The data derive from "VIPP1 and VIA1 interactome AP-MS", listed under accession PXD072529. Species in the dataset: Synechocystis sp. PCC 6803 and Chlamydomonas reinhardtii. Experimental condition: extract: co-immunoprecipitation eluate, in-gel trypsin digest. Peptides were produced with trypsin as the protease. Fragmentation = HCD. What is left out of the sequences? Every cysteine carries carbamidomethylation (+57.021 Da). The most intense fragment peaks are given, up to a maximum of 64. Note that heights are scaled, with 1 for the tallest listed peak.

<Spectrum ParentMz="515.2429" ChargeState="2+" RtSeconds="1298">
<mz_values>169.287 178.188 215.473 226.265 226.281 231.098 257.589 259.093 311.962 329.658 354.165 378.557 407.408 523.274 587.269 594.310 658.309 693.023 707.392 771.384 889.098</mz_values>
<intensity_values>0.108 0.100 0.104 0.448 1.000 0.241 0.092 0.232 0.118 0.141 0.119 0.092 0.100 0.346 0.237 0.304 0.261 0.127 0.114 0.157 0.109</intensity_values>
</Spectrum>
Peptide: EELAGM[Oxidation]AHR 0.90
Mods: oxidation on M6
Share of listed intensity explained: 47%
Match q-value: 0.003
Protein: Aspartate aminotransferase (CHLRE_09g387726v5, A8J129)
Taxon: Chlamydomonas reinhardtii
Precursor neutral mass: 1028.471 Da
Ion assignments: 587.269 y5, 658.309 y6, 329.658 y6++, 771.384 y7, 259.093 b2, 523.274 y5-CH4SO, 594.310 y6-CH4SO, 707.392 y7-CH4SO, 354.165 b3-H2O, 231.098 a2